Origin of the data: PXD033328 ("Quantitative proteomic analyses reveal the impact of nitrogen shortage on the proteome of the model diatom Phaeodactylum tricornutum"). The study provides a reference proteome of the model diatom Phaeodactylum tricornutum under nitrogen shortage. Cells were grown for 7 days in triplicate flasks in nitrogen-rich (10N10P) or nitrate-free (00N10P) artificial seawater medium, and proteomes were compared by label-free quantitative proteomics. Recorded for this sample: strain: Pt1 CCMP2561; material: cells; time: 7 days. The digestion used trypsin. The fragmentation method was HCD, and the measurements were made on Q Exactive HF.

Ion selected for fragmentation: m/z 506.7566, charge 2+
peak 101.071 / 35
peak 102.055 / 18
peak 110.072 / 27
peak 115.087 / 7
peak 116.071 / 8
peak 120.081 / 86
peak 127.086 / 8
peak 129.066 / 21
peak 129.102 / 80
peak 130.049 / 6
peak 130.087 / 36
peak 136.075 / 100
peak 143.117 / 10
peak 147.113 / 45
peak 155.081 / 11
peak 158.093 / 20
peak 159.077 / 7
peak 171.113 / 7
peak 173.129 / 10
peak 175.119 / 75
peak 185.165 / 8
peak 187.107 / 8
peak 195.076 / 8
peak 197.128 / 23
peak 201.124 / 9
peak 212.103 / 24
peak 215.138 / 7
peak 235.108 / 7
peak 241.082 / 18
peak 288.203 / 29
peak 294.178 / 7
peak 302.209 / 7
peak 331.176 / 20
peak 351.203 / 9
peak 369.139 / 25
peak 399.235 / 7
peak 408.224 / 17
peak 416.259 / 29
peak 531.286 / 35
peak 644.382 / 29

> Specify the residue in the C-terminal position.
Arginine, written R.

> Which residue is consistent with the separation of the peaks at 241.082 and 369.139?
The spacing comes out at 128.057. That corresponds to glutamine (Q), residue mass 128.059.

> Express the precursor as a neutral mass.
Mass (neutral) 1011.499 Da, computed as (m/z − 1.00728) × 2.

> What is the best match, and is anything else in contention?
{"[Gln->pyro-Glu]-QEQLDQLR": "99%"}

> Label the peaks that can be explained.
imm(Q) = 101.071, imm(E) = 102.055, y1-17 = 158.093, y1 = 175.119, b2 = 241.082, y2 = 288.203, b3 = 369.139, y3-17 = 399.235, y3 = 416.259, y4 = 531.286, y5 = 644.382

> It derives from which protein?
inositol-3-phosphate synthase (PHATRDRAFT_45120, B7FWI9), residues 201 to 208.

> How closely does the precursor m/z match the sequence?
Expected m/z 506.7565; deviation +0.1 ppm.